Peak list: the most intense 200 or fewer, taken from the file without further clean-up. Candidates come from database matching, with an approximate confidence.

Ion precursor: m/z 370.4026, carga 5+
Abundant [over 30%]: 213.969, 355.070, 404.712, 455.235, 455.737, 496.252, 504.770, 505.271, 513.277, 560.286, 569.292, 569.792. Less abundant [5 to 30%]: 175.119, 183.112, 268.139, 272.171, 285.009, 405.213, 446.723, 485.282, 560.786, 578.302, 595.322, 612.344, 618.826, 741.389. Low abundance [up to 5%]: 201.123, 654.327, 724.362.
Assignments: 175.119 -> y1+ | 272.171 -> y2+ | 404.712 -> y6++ | 455.235 -> y7++ | 504.770 -> y8++ | 569.292 -> y9++ | 618.826 -> y10++ | 612.344 -> b5+ | 654.327 -> y5-NH3+ | 446.723 -> y7-NH3++ | 496.252 -> y8-NH3++ | 560.286 -> y9-H2O++ | 724.362 -> y12-NH3++ | 595.322 -> b5-NH3+ | 183.112 -> int(VT-H2O) | 201.123 -> int(VT) | 513.277 -> int(QRVE) | 405.213 -> y6++ isotope | 455.737 -> y7++ isotope | 505.271 -> y8++ isotope | 560.786 -> y9-H2O++ isotope | 569.792 -> y9++ isotope
Peptide: VQRVEVEVTHERNPR [firm]
Mods: none | Theoretical neutral mass: 1846.9762 Da | Intensity explained: 79% | Bonds covered: 7 of 14 | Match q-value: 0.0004

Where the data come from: Sample conditions: organism: Homo sapiens (ancient); material: dental calculus; extract: demineralized, SP3 protein extraction. Protease for the digest: trypsin. The instrument used was Q Exactive.